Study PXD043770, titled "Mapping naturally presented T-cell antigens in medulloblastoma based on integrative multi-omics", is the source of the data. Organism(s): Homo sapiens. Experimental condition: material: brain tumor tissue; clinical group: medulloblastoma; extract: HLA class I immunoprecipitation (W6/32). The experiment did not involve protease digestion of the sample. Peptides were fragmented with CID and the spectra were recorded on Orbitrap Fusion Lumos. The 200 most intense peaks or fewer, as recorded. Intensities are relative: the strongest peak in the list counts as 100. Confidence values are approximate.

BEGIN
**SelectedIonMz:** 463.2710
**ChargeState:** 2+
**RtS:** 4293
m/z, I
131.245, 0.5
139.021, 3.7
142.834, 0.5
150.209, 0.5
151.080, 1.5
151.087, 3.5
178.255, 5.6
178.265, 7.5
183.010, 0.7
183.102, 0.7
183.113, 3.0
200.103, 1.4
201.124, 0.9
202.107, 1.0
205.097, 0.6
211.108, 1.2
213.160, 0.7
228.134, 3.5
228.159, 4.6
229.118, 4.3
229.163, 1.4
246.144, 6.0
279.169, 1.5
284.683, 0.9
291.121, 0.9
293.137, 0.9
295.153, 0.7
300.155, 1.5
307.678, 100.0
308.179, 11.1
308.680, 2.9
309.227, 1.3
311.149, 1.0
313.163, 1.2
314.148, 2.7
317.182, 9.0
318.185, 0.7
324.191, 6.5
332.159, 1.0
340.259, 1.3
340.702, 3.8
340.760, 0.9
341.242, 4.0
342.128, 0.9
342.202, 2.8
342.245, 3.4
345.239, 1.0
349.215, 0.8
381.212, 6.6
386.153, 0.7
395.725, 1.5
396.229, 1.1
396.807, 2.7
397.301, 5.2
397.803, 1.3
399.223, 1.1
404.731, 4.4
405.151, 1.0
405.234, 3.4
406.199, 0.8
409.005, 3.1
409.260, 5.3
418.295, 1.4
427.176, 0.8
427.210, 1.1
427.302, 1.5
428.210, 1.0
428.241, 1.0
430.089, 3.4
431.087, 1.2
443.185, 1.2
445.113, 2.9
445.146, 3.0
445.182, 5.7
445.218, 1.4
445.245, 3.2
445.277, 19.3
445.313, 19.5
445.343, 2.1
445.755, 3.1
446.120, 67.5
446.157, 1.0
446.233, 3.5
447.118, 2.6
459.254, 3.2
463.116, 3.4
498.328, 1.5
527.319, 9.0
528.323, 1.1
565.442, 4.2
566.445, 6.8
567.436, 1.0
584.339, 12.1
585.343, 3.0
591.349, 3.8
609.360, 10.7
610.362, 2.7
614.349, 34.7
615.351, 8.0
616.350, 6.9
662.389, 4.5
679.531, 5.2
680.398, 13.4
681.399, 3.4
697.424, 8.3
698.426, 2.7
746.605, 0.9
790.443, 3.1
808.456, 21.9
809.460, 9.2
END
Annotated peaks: {"808.456": "b8", "680.398": "b7", "584.339": "y6", "609.360": "b6", "809.460": "b8 isotope", "317.182": "y3", "527.319": "y5", "697.424": "y7", "381.212": "b4-H2O", "324.191": "b3-H2O", "246.144": "y2", "662.389": "b7-H2O", "229.118": "b2", "591.349": "b6-H2O", "228.134": "y2-H2O", "681.399": "b7 isotope", "790.443": "b8-H2O", "585.343": "y6 isotope", "342.202": "b3", "610.362": "b6 isotope", "698.426": "y7 isotope", "300.155": "y3-NH3", "211.108": "b2-H2O", "528.323": "y5 isotope", "399.223": "b4", "201.124": "a2", "318.185": "y3 isotope"}
Proposed peptide: EVLGPLAQV (confidence 99%)
Modifications: none | Calculated monoisotopic mass: 924.5280 Da | Precursor error: -0.6 ppm | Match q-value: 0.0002 | Taxon: Homo sapiens | Observed mass: 924.527 Da